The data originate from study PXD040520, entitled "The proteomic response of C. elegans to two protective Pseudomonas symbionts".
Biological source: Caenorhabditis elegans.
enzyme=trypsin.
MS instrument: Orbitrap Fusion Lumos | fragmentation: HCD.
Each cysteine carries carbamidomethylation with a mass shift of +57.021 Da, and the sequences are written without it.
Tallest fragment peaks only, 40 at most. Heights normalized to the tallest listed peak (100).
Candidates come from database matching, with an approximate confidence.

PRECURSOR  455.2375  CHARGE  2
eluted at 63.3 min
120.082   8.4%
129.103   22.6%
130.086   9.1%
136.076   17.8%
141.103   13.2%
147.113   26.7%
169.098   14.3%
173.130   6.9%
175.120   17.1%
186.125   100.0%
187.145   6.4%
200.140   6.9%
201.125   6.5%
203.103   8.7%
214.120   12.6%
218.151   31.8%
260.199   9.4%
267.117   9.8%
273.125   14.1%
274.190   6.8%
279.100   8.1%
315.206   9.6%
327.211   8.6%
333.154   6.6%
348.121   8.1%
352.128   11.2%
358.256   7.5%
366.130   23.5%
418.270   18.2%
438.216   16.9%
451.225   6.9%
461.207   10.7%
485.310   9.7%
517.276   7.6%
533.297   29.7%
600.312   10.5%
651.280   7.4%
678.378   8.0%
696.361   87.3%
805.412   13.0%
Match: NVYDSIAK
Confidence: 0.99
Modified residues: none
Formula: C40H64N10O14
Share of listed intensity explained: 62%
Bond coverage: 5 of 7
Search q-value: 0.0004
Residues the ladder does not order: N1-V2, S5-I6
Annotated peaks: y1-H2O = 129.103 | y1-NH3 = 130.086 | imm(Y) = 136.076 | y1 = 147.113 | a2 = 186.125 | y2-H2O = 200.140 | y2-NH3 = 201.125 | b2 = 214.120 | y2 = 218.151 | int YD = 279.100 | int YDS-H2O = 348.121 | int YDS = 366.130 | y4 = 418.270 | y5 = 533.297 | y6 = 696.361